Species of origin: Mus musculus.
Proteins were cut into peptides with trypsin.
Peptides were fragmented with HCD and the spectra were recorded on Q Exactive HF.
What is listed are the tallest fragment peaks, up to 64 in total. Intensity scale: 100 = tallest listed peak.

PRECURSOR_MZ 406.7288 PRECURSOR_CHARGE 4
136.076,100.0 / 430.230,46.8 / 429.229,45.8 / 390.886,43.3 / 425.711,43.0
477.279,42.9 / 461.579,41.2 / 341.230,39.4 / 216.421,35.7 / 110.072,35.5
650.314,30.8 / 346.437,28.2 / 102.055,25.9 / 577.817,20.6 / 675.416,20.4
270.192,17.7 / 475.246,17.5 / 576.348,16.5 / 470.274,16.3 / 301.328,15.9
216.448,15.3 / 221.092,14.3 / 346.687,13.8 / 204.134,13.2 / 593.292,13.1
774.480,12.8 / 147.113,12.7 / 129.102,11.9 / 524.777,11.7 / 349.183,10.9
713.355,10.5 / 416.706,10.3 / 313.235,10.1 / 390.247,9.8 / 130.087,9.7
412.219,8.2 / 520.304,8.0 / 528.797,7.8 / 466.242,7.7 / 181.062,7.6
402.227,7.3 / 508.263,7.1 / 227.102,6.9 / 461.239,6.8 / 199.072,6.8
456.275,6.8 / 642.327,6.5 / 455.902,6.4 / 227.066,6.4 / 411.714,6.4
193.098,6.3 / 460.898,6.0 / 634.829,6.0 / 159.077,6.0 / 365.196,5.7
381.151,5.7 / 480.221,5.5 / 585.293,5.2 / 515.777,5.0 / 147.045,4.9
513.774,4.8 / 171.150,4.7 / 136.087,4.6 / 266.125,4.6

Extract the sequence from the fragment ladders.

The 4+ precursor at m/z 406.7288 corresponds to a neutral mass of 1622.886 Da.

y ladder (C-terminus first), start = water + proton (19.018):
y1 147.113: +128.095 = K
y3 390.247: +243.134 = a gap that could be D + K, or R + S
y4 477.279: +87.032 = S
y5 576.348: +99.069 = V
y6 675.416: +99.068 = V
y7 774.480: +99.064 = V
How far from the last y ion to MH+? 849.41 = a stretch that the mass alone does not identify

Start at 1.007 (a proton) and follow the b series from the N-terminus:
b2 270.192: +269.185 = a gap that could be L/I + R
b3 341.230: +71.038 = A
b4 470.274: +129.044 = E
b5 585.293: +115.019 = D
b6 642.327: +57.034 = G
b7 713.355: +71.028 = A

The complement of y 774.480 lies 137.07 from b 713.355: H

The steps fix [269.185 Da]AEDGAHVVVS[243.134 Da]K, where a mass stands for residues that they leave open.

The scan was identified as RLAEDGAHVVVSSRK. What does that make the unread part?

269.185 = RL (calculated 269.185)
243.134 = SR (calculated 243.133)
The peptide's calculated mass is 1622.885 Da.

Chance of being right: 0.99
Interpreted peaks:
102.06	E immonium
110.07	H immonium
129.10	y1-H2O
130.09	y1-NH3
147.11	y1
266.13	int GAH
270.19	b2
313.24	a3
341.23	b3
365.20	int GAHV
381.15	int DGAH
390.25	y3
402.23	precursor-H2O++++
412.22	b12+++
416.71	b8-H2O++
425.71	b8++
456.28	y8++
466.24	b9-H2O++
470.27	b4
475.25	b9++
477.28	y4
515.78	b10-H2O++
520.30	y10++
524.78	b10++
576.35	y5
577.82	y11++
585.29	b5
642.33	b6
675.42	y6
713.36	b7
774.48	y7